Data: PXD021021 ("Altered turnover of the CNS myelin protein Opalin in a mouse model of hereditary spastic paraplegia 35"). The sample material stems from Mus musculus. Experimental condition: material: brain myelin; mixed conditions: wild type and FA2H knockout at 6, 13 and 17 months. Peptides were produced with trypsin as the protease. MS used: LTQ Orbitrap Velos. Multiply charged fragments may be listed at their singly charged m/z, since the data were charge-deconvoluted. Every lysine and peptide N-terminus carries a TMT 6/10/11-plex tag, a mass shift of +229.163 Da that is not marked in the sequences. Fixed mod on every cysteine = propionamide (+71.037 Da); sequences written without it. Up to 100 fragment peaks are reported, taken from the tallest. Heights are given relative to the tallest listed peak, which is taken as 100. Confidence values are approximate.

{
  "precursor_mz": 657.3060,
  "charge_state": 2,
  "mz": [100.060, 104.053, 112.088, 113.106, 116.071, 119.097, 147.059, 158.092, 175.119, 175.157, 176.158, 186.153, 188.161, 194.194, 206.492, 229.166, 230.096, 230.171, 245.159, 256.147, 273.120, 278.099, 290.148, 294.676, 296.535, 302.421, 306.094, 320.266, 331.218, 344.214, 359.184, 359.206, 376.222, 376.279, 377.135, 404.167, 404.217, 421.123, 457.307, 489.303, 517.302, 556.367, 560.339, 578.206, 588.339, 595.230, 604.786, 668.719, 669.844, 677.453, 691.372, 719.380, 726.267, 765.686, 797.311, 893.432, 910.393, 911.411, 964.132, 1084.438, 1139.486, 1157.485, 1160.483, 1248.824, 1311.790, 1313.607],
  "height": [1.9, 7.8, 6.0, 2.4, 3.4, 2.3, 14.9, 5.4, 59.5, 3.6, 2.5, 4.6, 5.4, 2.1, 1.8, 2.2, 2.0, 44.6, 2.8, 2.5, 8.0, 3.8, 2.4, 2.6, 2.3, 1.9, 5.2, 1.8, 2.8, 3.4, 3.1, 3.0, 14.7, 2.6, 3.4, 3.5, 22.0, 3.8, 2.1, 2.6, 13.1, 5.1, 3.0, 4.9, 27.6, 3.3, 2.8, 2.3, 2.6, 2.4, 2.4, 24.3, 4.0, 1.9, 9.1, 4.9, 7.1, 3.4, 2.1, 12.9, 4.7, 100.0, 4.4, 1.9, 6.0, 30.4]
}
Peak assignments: 175.119 (y1 +R); 290.148 (y2 +D); 595.230 (y4 +CM); 726.267 (y5 +M); 797.311 (y6 +A); 910.393 (y7 +I); 404.217 (b1 +C); 517.302 (b2 +I); 588.339 (b3 +A); 719.380 (b4 +M); 893.432 (b5 +C); 1139.486 (b7 +MD); 158.092 (y1-17); 273.120 (y2-17); 404.167 (y3-17); 578.206 (y4-17); 376.222 (a1); 489.303 (a2); 560.339 (a3); 1313.607 (precursor); 278.099 (internal MC-28); 306.094 (internal MC); 377.135 (internal AMC); 421.123 (internal CMD); 104.053 (immonium M); 112.088 (immonium R-17); 230.171 (cleaved tag)
Plausible peptides:
1. CIAMCMDR (prob. 0.99)
Modifications: only the fixed ones
Molecular formula: C49[13C]4H93N14[15N]O15S4
Monoisotopic mass: 1312.5963 Da
Precursor error: +0.9 ppm
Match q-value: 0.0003
Source protein: Mitochondrial import inner membrane translocase subunit Tim13 (Timm13, P62075)
Location: 65-72
Organism: Mus musculus
Neutral mass: 1312.597 Da
Stretches of unproven order: none